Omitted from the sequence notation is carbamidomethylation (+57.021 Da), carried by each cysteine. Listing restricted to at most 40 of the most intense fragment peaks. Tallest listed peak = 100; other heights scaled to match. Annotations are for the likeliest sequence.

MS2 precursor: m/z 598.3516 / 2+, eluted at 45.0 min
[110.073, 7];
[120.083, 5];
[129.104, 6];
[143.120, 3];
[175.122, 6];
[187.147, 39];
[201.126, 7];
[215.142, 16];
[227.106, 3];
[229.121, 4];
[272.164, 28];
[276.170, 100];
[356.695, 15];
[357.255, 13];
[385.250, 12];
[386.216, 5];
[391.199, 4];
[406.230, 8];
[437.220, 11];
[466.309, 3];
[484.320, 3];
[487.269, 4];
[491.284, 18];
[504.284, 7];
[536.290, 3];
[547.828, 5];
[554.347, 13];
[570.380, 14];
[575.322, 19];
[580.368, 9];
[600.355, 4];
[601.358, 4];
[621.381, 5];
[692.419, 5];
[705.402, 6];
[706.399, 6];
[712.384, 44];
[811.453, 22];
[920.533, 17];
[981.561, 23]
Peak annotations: y(1) +R = 175.122, y(2) +T = 276.170, y(3) +D = 391.199, y(4) +I = 504.284, y(5) +A = 575.322, y(6) +H = 712.384, y(6)²⁺ = 356.695, y(7) +V = 811.453, y(7)²⁺ = 406.230, y(9) +GL = 981.561, y(9)²⁺ = 491.284, y(10)²⁺ +L = 547.828, b(2) +TL = 215.142, b(3) +G = 272.164, b(4) +L = 385.250, b(5) +V = 484.320, b(6) +H = 621.381, b(7) +A = 692.419, b(9) +ID = 920.533, b(5)-H2O = 466.309, a(2) = 187.147, a(4) = 357.255, internal-ID-CO = 201.126, internal-ID = 229.121, internal-HAID = 437.220, H immonium = 110.073
Proposed peptides:
#1 TLGLVHAIDTR 99%
PTMs: none
Formula: C52H90N16O16
Monoisotopic mass: 1194.6721 Da
Mass error: +13.9 ppm
Bond coverage: 10 of 10
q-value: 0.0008
Measured neutral mass: 1194.689 Da
Peptide ends: one end was not made by the enzyme

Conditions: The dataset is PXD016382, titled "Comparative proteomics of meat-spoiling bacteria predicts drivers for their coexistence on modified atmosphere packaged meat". Sample details: material: bacterial cells; medium: meat simulation medium; time: exponential growth phase. Proteins were proteolysed with trypsin. Data were collected with HCD fragmentation on Q Exactive HF-X.